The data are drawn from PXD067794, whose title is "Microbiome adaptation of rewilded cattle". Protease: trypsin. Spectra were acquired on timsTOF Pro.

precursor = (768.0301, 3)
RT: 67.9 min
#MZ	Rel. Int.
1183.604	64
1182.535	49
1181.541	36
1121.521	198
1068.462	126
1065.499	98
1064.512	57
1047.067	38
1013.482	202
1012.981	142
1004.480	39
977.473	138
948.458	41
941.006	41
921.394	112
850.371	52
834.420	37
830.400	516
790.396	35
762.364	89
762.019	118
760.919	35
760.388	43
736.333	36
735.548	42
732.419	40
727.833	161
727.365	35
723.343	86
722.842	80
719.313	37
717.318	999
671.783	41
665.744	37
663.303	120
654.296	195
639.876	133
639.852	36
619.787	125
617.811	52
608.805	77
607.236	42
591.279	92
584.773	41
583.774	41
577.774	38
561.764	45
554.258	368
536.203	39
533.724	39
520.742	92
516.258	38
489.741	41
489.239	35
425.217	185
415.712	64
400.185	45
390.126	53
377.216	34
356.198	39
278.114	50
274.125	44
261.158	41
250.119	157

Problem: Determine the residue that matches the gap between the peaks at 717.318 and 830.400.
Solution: That is a gap of 113.082, so it matches leucine or isoleucine (L/I) (residue mass 113.084).

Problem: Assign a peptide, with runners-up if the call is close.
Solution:
1) NYQ[Deamidated]EAKDAFLGSFLYEYSR [very high]

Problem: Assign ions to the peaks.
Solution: a2 at 250.12 | internal FL at 261.16 | b2 at 278.11 | b3-NH3 at 390.13 | y6^2+ at 415.71 | y3 at 425.22 | y7^2+ at 489.24 | y7^2+ isotope at 489.74 | b4 at 536.20 | y4 at 554.26 | b10^2+ at 591.28 | b5 at 607.24 | y10-H2O^2+ at 608.81 | y10^2+ at 617.81 | b11^2+ at 619.79 | b12-H2O^2+ at 654.30 | b12^2+ at 663.30 | y5 at 717.32 | b13-H2O^2+ at 727.83 | precursor-H2O^3+ at 762.02 | precursor-NH3^3+ at 762.36 | y6 at 830.40 | b7 at 850.37 | b8 at 921.39 | y16^2+ at 948.46 | y7 at 977.47 | y17-NH3^2+ at 1004.48 | y17^2+ at 1012.98 | y17^2+ isotope at 1013.48 | y8 at 1064.51 | b9 at 1068.46 | y9 at 1121.52 | b10 at 1181.54 | b10 isotope at 1182.54